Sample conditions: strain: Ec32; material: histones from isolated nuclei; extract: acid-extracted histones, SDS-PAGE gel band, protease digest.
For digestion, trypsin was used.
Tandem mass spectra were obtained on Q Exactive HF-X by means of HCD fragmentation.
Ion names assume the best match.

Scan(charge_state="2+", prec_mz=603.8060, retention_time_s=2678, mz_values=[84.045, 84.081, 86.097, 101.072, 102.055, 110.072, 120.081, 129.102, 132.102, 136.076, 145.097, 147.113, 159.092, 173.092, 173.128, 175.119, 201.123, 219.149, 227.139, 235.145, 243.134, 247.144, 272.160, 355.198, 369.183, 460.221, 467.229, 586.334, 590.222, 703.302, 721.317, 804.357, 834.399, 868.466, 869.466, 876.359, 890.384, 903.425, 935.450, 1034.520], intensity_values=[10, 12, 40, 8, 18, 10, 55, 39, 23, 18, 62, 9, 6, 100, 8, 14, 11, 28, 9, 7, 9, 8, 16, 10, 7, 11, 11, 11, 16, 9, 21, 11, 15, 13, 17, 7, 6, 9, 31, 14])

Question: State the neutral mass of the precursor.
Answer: In daltons, 1205.597, from (m/z − 1.00728) × 2.

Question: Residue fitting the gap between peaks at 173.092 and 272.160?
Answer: The peaks are 99.068 apart, matching valine (V) with residue mass 99.068.

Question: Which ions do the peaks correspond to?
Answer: 132.102 (y1) | 721.317 (y6) | 834.399 (y7) | 935.450 (y8) | 1034.520 (y9) | 173.092 (b2) | 272.160 (b3) | 243.134 (y2-H2O) | 703.302 (y6-H2O) | 355.198 (b4-H2O) | 145.097 (a2) | 173.128 (int(VT-CO)) | 201.123 (int(VT)) | 84.045 (imm. E-H2O) | 84.081 (imm. K-NH3) | 86.097 (imm. L/I) | 102.055 (imm. E)

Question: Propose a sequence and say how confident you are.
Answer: TAVTIKDC[+57.0215]GEL
Reliability: 99%
Close rivals: n/a